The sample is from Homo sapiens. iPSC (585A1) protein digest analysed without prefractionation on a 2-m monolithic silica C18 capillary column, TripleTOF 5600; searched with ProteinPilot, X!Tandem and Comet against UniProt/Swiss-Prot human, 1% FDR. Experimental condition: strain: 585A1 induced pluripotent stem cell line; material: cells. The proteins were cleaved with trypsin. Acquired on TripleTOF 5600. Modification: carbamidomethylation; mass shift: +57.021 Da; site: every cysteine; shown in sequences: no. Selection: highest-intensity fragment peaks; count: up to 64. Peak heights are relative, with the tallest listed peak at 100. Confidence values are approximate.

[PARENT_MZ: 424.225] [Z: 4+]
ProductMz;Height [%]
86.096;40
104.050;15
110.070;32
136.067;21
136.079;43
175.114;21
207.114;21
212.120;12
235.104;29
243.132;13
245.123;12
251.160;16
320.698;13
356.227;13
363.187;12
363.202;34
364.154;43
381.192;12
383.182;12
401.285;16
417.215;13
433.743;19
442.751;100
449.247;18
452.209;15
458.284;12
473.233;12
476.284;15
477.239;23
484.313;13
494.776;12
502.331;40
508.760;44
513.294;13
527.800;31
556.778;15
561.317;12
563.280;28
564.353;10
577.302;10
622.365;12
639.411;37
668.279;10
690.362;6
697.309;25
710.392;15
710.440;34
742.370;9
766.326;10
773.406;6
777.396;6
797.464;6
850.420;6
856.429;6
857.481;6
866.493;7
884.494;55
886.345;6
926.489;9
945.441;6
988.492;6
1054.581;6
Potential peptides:
1. YAEIYGISSAHTLLR	very high, 99%
Modifications: none
Theoretical neutral mass: 1692.8835 Da
Explained intensity: 47%
Species: Homo sapiens
Observed mass: 1692.871 Da
Stretches of unproven order: Y1-A2, A10-H11, L13-R15
Annotation: 442.751 y8^2+; 884.494 y8; 364.154 b3; 86.096 Imm-L/I; 502.331 y4; 710.440 y6; 110.070 Imm-H; 527.800 y10^2+; 235.104 b2; 697.309 b6; 477.239 b4; 207.114 a2; 433.743 y8-H2O^2+; 401.285 y3; 243.132 int. EI; 622.365 y5-NH3; 866.493 y8-H2O; 797.464 y7; 1054.581 y10